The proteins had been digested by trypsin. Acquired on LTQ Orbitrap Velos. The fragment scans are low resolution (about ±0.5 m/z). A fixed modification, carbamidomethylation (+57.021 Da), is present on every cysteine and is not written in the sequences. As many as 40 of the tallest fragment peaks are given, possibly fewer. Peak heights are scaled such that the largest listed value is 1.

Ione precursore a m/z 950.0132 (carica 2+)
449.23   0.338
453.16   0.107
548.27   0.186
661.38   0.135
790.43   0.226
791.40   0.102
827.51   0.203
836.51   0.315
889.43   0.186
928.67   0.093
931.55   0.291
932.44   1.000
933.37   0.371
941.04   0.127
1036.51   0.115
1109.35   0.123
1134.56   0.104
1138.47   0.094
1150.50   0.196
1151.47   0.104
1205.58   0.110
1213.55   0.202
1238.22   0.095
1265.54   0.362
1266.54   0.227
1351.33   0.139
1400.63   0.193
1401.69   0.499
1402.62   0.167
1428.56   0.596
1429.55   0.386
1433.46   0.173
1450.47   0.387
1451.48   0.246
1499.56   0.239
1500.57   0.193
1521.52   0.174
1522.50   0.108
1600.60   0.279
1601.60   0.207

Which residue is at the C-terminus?
K, that is, lysine.

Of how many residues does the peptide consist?
Length: 17 residues.

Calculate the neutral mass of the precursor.
1898.012 Da; that is (m/z − 1.00728) times 2.

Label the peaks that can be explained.
449.23 → y4
548.27 → y5
661.38 → y6
790.43 → y7
889.43 → y8
1036.51 → y9
1150.50 → y10
1265.54 → y11
1428.56 → y12
1499.56 → y13
1600.60 → y14
836.51 → y15 2+
1109.35 → b10
1238.22 → b11
1351.33 → b12
1450.47 → b13
1521.52 → b14
827.51 → y15-H2O 2+
453.16 → b5-H2O
1433.46 → b13-NH3
941.04 → precursor-H2O 2+
791.40 → y7 isotope
1151.47 → y10 isotope
1266.54 → y11 isotope
1429.55 → y12 isotope
1451.48 → b13 isotope
1500.57 → y13 isotope
1522.50 → b14 isotope
1601.60 → y14 isotope

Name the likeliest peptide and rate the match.
NLATAYDNFVELVANLK[Label:2H(4)]
Posterior probability: 99%

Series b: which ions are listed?
b10, b11, b12, b13 and b14.

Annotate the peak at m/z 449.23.
For m/z 449.23, the assignment is y4: the last 4 residues (ANLK), charge 1+.

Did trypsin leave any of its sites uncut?
It has none.

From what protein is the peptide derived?
Programmed cell death 6-interacting protein (PDCD6IP, Q8WUM4), residues 655 to 671.